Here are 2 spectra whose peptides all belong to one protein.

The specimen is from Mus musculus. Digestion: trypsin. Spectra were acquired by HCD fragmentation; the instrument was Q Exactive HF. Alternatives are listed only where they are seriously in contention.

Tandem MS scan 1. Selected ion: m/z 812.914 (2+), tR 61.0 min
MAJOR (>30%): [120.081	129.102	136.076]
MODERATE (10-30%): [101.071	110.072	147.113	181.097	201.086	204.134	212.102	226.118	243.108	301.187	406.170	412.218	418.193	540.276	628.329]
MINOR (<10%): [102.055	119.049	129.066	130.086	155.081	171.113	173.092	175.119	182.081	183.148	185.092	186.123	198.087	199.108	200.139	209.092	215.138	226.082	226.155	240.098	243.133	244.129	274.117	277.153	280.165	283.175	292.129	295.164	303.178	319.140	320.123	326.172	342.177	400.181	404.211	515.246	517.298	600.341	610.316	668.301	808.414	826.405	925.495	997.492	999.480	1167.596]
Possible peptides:
#1 SSKDPLPTVNQYLY (confident)
Fragment matches: 101.071 immonium Q, 136.076 immonium Y, 182.081 y1, 277.153 y2-H2O, 295.164 y2, 326.172 DPL internal, 342.177 VNQ internal, 400.181 b4-H2O, 406.170 NQY internal, 412.218 PTVN internal, 418.193 b4, 515.246 b5, 540.276 PTVNQ internal, 610.316 b6-H2O, 628.329 b6, 808.414 b8-H2O, 925.495 b9, 997.492 y8, 1167.596 b11

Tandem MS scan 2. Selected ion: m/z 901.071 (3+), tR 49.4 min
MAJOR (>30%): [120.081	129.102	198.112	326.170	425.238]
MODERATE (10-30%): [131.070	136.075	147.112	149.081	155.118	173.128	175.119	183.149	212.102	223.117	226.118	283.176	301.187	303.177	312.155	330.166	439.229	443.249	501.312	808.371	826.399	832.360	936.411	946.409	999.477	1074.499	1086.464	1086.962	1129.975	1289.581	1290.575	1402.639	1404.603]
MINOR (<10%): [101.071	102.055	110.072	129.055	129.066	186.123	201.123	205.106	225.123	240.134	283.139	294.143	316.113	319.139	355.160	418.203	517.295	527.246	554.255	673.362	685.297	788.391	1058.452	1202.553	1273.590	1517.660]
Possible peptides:
#1 LSK[Glutaryl]SGENPEQDEAQKNFMDTYR (fairly confident)
Fragment matches: 101.071 immonium Q, 102.055 immonium E, 120.081 immonium F, 136.075 immonium Y, 173.128 a2, 175.119 y1, 201.123 b2, 316.113 DEA internal, 355.160 PEQ internal, 425.238 b3-H2O, 439.229 y3, 443.249 b3, 554.255 y4, 685.297 y5, 832.360 y6, 936.411 y15^2, 946.409 y7, 1074.499 y8, 1086.464 y18^2, 1086.962 y18^2 13C, 1129.975 y19^2, 1202.553 y9, 1273.590 y10, 1402.639 y11, 1517.660 y12

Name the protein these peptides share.
Sterol O-acyltransferase 1 (Soat1, Q61263).

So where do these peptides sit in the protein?
LSKSGENPEQDEAQKNFMDTYR (7-28), SSKDPLPTVNQYLY (276-289).

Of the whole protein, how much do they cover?
Covered residues: 36/540 (7%).